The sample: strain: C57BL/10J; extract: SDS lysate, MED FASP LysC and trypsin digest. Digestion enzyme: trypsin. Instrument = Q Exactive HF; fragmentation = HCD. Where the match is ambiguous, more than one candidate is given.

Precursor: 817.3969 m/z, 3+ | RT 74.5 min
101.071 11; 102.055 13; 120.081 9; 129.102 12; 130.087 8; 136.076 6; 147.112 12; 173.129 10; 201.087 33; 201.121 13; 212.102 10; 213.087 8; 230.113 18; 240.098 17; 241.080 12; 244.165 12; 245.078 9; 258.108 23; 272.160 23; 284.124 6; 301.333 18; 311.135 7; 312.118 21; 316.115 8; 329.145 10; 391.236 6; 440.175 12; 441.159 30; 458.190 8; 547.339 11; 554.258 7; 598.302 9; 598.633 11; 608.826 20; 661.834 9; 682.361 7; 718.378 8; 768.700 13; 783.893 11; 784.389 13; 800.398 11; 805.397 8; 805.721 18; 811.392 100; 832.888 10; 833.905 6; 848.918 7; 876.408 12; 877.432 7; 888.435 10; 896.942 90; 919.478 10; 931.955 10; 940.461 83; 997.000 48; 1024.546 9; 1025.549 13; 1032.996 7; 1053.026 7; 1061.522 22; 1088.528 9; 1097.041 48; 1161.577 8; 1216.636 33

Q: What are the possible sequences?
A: QEAELSPEMISSGSWRDRPFK 99%

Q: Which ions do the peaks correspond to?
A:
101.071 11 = a1; 102.055 13 = immonium E; 120.081 9 = immonium F; 129.102 12 = y1-18; 130.087 8 = y1-17; 136.076 6 = ?; 147.112 12 = y1; 173.129 10 = int(LS-28); 201.087 33 = int(EA); 201.121 13 = int(LS); 212.102 10 = ?; 213.087 8 = ?; 230.113 18 = a2; 240.098 17 = b2-18; 241.080 12 = b2-17; 244.165 12 = ?; 245.078 9 = ?; 258.108 23 = b2; 272.160 23 = ?; 284.124 6 = ?; 301.333 18 = ?; 311.135 7 = b3-18; 312.118 21 = b3-17; 316.115 8 = ?; 329.145 10 = b3; 391.236 6 = y3; 440.175 12 = b4-18; 441.159 30 = b4-17; 458.190 8 = b4; 547.339 11 = y4; 554.258 7 = ?; 598.302 9 = ?; 598.633 11 = ?; 608.826 20 = ?; 661.834 9 = y11^2; 682.361 7 = ?; 718.378 8 = y12^2; 768.700 13 = ?; 783.893 11 = y13^2; 784.389 13 = y13^2 M+1; 800.398 11 = ?; 805.397 8 = ?; 805.721 18 = ?; 811.392 100 = precursor-18^3; 832.888 10 = ?; 833.905 6 = ?; 848.918 7 = ?; 876.408 12 = ?; 877.432 7 = ?; 888.435 10 = y15-17^2; 896.942 90 = y15^2; 919.478 10 = ?; 931.955 10 = y16-17^2; 940.461 83 = y16^2; 997.000 48 = y17^2; 1024.546 9 = ?; 1025.549 13 = ?; 1032.996 7 = ?; 1053.026 7 = ?; 1061.522 22 = y18^2; 1088.528 9 = y19-17^2; 1097.041 48 = y19^2; 1161.577 8 = y20^2; 1216.636 33 = ?

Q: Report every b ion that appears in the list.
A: b2, b3 and b4.

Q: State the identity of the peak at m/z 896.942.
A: m/z 896.942 is identified as y15^2, representing the last 15 residues (PEMISSGSWRDRPFK), charge 2+.

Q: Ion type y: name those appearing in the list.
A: y1, y3, y4, y11, y12, y13, y15, y16, y17, y18, y19 and y20.

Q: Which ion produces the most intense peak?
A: At m/z 811.392 the ion is precursor-18^3, which denotes the whole peptide after loss of water.